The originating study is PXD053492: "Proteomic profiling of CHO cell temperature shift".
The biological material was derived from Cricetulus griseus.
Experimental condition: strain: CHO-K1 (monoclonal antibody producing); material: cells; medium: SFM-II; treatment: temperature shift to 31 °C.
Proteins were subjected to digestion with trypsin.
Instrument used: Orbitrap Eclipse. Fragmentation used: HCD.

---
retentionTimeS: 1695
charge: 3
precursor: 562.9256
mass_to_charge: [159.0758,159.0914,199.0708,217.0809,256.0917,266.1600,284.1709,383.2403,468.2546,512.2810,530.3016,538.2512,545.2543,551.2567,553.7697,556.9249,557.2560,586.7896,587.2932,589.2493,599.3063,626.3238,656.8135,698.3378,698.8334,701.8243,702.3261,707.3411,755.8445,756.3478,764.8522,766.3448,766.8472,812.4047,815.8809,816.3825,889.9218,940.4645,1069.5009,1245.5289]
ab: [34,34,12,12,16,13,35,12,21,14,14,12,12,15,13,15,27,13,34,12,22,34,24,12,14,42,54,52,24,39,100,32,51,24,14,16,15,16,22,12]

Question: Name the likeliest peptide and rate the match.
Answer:
* GTDTDKEQWNEVHK, probability 0.99

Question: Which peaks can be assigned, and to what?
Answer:
284.1709 y(2)
383.2403 y(3)
512.2810 y(4)
626.3238 y(5)
812.4047 y(6)
940.4645 y(7)
1069.5009 y(8)
599.3063 y(9) 2+
656.8135 y(10) 2+
707.3411 y(11) 2+
764.8522 y(12) 2+
159.0758 b(2)
266.1600 y(2)-H2O
698.3378 y(11)-H2O 2+
698.8334 y(11)-NH3 2+
755.8445 y(12)-H2O 2+
756.3478 y(12)-NH3 2+
256.0917 b(3)-H2O
556.9249 prec-H2O 3+
557.2560 prec-NH3 3+
199.0708 int. TD-H2O
217.0809 int. TD
159.0914 immonium W